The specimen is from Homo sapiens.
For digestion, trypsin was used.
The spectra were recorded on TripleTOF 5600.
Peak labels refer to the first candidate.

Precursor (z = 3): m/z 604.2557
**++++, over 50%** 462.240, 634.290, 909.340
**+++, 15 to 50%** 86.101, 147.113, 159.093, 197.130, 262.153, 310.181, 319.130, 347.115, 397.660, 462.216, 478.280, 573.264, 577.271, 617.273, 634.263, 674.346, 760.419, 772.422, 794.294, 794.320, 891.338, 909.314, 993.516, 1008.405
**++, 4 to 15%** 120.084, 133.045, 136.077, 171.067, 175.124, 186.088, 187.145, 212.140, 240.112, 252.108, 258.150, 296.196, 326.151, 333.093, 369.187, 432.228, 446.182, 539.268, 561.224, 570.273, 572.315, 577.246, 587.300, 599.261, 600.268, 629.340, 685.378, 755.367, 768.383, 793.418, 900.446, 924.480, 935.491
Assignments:
- y2 +SR, 262.153
- y4 +AE, 462.240
- y5 +D, 577.246
- y6 +G, 634.290
- y7 +C(cam), 794.320
- y7++, 397.660
- y8 +D, 909.340
- y9 +V, 1008.405
- b2 +GQ, 186.088
- b6, 617.273
- y8-H2O, 891.338
- b4-H2O, 326.151
- b6-H2O, 599.261
- imm(C(cam)), 133.045
- imm(W), 159.093
Proposed sequence: GQGTIC(cam)WVDC(cam)GDAESR (confidence 0.99)
Modifications: carbamidomethylation on C6 and carbamidomethylation on C10; Calculated mass: 1809.7410 Da; Matched intensity: 41%; Taxon: Homo sapiens; Order not fixed by the main ion series: G1-Q2, G3-C6, A13-E14, S15-R16